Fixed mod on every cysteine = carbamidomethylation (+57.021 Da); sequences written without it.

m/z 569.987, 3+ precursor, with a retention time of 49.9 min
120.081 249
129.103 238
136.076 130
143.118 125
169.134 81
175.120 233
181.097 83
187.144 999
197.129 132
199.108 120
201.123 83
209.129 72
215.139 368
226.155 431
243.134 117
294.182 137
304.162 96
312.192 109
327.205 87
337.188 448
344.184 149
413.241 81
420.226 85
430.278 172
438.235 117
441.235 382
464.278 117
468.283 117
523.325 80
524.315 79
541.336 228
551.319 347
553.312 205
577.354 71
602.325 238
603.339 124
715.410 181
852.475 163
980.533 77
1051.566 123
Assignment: TLTLEVAQHLGDGVVR, probability 99%
Molecular formula: C74H126N22O24; Monoisotopic mass: 1706.9315 Da; Explained intensity: 39%; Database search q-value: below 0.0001; Source protein: ATP synthase subunit beta (atpD, A0ABY6IBQ4); Residues: 53-68; Protein's organism: Streptomyces peucetius; Residues the ladder does not order: T1-L2, T3-V6, G11-D12, G13-V15
Fragment assignments: 175.120 -> y(1), 430.278 -> y(4), 602.325 -> y(6), 715.410 -> y(7), 852.475 -> y(8), 980.533 -> y(9), 1051.566 -> y(10), 215.139 -> b(2), 197.129 -> b(2)-H2O, 187.144 -> a(2), 344.184 -> int(TLE), 413.241 -> int(LEVA)

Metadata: The sample comes from Streptomyces peucetius subsp. caesius. Peptides were produced with trypsin as the protease. Data were collected with HCD fragmentation on Q Exactive HF.